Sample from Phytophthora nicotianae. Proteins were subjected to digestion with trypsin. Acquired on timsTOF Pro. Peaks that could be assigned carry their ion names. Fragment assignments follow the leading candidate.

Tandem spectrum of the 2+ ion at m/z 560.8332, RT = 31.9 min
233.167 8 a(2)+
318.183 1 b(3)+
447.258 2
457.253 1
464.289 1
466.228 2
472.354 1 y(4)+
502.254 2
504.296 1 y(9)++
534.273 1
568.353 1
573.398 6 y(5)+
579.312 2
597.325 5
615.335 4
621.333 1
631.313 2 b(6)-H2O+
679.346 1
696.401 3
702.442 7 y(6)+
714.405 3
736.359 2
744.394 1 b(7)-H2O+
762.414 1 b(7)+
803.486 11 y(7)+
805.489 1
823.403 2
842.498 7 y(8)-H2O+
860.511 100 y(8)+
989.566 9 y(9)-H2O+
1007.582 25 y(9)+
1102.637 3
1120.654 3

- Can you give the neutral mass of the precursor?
  M = (m/z − 1.00728) × 2 = 1119.652 Da.

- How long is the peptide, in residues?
  Number of residues: 10.

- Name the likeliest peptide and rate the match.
  LFGTETLLVK
Est. probability: 0.99
Runners-up: none

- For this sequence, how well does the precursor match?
  m/z calculated: 560.8343. Resulting error: -1.9 ppm.